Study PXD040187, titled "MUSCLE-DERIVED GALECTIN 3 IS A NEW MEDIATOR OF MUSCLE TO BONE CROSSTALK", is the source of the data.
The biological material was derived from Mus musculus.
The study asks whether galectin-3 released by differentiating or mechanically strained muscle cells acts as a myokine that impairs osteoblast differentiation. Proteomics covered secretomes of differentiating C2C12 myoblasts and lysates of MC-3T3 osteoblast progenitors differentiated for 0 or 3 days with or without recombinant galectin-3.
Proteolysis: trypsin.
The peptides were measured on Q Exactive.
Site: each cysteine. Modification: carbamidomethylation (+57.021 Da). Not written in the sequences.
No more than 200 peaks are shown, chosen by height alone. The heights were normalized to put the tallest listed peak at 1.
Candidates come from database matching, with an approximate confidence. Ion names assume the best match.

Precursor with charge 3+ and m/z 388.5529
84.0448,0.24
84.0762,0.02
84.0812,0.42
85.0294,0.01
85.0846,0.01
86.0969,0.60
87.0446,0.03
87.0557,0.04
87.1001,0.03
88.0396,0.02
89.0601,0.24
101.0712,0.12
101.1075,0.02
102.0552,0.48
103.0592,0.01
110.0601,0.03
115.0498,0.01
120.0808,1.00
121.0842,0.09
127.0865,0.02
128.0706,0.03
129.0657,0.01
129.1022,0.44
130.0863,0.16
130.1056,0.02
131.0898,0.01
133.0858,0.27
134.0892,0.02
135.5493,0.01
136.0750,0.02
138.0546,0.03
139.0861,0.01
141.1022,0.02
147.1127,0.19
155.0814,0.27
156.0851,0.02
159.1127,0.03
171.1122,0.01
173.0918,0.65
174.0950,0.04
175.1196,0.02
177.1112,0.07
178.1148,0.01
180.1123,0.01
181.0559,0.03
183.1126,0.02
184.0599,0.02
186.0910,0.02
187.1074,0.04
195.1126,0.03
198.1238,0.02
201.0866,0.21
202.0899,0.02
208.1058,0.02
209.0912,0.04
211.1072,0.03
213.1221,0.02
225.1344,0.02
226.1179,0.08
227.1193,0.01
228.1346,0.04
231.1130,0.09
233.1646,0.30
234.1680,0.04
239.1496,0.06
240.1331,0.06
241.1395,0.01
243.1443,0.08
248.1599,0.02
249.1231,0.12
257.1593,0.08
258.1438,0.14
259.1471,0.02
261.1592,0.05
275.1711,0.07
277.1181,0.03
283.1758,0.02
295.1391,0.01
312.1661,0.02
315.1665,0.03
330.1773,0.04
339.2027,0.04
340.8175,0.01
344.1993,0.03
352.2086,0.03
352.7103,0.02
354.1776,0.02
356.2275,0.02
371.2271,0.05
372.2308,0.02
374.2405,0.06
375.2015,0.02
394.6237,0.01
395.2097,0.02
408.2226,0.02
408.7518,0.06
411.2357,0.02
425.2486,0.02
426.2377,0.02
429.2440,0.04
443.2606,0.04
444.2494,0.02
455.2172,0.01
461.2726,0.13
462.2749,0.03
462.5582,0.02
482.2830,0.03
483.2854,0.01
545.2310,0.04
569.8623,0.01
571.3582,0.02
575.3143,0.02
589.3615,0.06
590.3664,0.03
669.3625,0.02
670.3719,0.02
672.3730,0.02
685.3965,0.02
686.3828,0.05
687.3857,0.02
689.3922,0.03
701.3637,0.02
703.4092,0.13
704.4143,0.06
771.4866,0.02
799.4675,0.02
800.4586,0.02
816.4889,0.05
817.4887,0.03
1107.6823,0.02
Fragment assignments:
y1+	147.1127
y2+	275.1711
y3+	374.2405
y4+	461.2726
y5+	589.3615
y6+	703.4092
y6++	352.2086
y7+	816.4889
y7++	408.7518
y8++	482.2830
b2+	201.0866
y1-H2O+	129.1022
y1-NH3+	130.0863
y2-H2O+	257.1593
y2-NH3+	258.1438
y3-H2O+	356.2275
y4-H2O+	443.2606
y4-NH3+	444.2494
y5-H2O+	571.3582
y6-H2O+	685.3965
y6-NH3+	686.3828
y7-NH3+	799.4675
a2+	173.0918
int. SV-CO	159.1127
int. SV	187.1074
int. LN	228.1346
int. FL-CO	233.1646
int. NK	243.1443
int. EF-CO	249.1231
int. FL	261.1592
int. EF	277.1181
int. NKS-H2O	312.1661
int. SVQ	315.1665
int. NKS	330.1773
int. FLN	375.2015
int. NKSV	429.2440
immonium E-H2O	84.0448
immonium K-NH3	84.0812
immonium L/I	86.0969
immonium N	87.0557
immonium Q	101.0712
immonium K	101.1075
immonium E	102.0552
immonium F	120.0808
immonium K-NH3 isotope	85.0846
immonium L/I isotope	87.1001
immonium E isotope	103.0592
immonium F isotope	121.0842
y1-H2O+ isotope	130.1056
y1-NH3+ isotope	131.0898
a2+ isotope	174.0950
b2+ isotope	202.0899
int. FL-CO isotope	234.1680
y2-NH3+ isotope	259.1471
y6++ isotope	352.7103
y4+ isotope	462.2749
y5+ isotope	590.3664
y6-NH3+ isotope	687.3857
y6+ isotope	704.4143
y7+ isotope	817.4887
Hits: {"AEFLNKSVQK": "very high, 99%"}
Modifications: none; Formula: C52H86N14O16; Mass error: +1.9 ppm; Matched intensity: 74%; Bonds covered: 8 of 9; Source protein: Caldesmon 1 (Cald1, E9QA15); Protein positions: 626-635; Organism: Mus musculus